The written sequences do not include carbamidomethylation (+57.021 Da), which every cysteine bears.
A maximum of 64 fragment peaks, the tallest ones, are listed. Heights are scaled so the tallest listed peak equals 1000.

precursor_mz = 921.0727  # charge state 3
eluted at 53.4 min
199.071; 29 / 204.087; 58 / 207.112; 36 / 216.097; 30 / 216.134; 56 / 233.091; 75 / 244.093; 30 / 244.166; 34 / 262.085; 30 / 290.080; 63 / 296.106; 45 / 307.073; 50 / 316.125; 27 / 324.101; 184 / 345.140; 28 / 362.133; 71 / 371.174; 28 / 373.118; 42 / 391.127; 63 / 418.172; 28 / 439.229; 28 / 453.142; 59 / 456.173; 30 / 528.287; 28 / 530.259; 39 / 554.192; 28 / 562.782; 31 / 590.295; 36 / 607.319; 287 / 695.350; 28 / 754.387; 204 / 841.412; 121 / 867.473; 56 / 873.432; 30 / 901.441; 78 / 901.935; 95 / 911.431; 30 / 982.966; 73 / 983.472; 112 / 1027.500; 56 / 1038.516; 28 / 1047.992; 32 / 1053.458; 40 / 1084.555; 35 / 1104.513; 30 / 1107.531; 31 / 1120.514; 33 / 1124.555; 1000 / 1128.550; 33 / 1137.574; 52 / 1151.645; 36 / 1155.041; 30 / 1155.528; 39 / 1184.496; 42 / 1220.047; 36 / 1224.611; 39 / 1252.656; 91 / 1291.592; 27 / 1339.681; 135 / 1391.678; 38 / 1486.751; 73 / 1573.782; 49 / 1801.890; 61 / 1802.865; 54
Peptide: YCETNEYGGNSFSKPCIFPATYR (secure, 99%)
Chemical formula: C122H173N31O39S2
Precursor mass error: +0.5 ppm
Intensity explained: 71%
Bonds covered: 15 of 22
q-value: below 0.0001
Measured neutral mass: 2760.196 Da
Stretches of unproven order: Y1-C2, N5-E6, G8-N10, P19-A20, T21-R23
Annotation:
internal TN	216.097
internal SK	216.134
internal NE	244.093
internal CE-CO	262.085
internal CE	290.080
a2	296.106
internal GGNS	316.125
b2	324.101
internal ETN	345.140
internal PCI	371.174
internal CET-H2O	373.118
internal CET	391.127
y3	439.229
b3	453.142
b4	554.192
y9^2+	562.782
y5-NH3	590.295
y5	607.319
y6	754.387
y7	867.473
y16^2+	901.441
y16^2+ isotope	901.935
y17^2+	982.966
y17^2+ isotope	983.472
y8	1027.500
y19^2+	1104.513
y9-NH3	1107.531
y9	1124.555
y20^2+	1155.041
y10	1252.656
y11	1339.681
y12	1486.751
y13	1573.782

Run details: Taxonomy: Ovis aries. Recorded for this sample: strain: hair sheep. The sample was digested using trypsin. Data acquired on Q Exactive Plus.